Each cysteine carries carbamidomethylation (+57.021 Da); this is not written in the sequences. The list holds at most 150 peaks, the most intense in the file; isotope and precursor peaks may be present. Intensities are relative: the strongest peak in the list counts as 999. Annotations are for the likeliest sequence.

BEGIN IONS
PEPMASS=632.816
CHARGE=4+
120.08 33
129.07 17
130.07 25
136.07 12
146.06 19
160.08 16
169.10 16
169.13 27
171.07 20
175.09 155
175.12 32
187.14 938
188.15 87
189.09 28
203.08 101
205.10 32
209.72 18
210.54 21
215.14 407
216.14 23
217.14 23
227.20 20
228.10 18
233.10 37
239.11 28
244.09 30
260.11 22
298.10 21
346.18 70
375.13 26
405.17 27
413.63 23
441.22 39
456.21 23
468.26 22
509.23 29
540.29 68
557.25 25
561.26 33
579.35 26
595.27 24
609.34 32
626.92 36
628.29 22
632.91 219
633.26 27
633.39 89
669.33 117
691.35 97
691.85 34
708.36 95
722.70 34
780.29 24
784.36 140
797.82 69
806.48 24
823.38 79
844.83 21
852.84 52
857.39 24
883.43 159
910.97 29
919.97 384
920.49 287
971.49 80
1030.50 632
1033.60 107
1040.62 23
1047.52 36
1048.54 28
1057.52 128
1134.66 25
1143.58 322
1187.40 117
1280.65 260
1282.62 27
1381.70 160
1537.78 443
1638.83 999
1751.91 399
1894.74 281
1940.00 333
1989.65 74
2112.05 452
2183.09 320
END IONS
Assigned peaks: 175.12 y1 +R; 441.22 y3 +HE; 540.29 y4 +V; 669.33 y5 +E; 784.36 y6 +D; 883.43 y7 +V; 1030.50 y8 +F; 1143.58 y9 +I; 1280.65 y10 +H; 1381.70 y11 +T; 691.35 y11^2+; 1537.78 y13 +GV; 1638.83 y14 +T; 1751.91 y15 +L; 919.97 y16^2+ +S; 1940.00 y17 +T; 2112.05 y19 +GD; 2183.09 y20 +A; 215.14 b2 +TL; 346.18 b3 +M; 910.97 y16-H2O^2+; 1047.52 y19-H2O^2+; 187.14 a2; 129.07 internal AG; 175.09 internal MA-CO; 189.09 internal TS; 203.08 internal MA; 244.09 internal AGD; 260.11 internal MAG; 375.13 internal MAGD; 120.08 Imm-F; 188.15 a2 13C; 216.14 b2 13C
Suggested sequence: TLMAGDTSLTGVTHIFVDEVHER
Chance of being right: 99%
Alternative assignments: none in contention
Modifications: none
Chemical formula: C109H174N30O37S
Theoretical neutral mass: 2527.2377 Da
Matched intensity: 74%
Cleavages seen: 18 of 22
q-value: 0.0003
From protein: RNA helicase (LOC113493794, A0A7E5VHD5)
Location: 270-292
Taxon: Trichoplusia ni
Neutral mass: 2527.235 Da

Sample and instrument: Species listed for the study: Spodoptera frugiperda and Trichoplusia ni. Conditions of this sample: strain: High Five; material: cells; extract: tryptic peptides, high pH reversed-phase prefractionated; method: MaxQuant Andromeda peak list, HCD FTMS. Enzyme used for proteolysis: trypsin. The software merged each recognised isotope cluster into one peak at charge 1.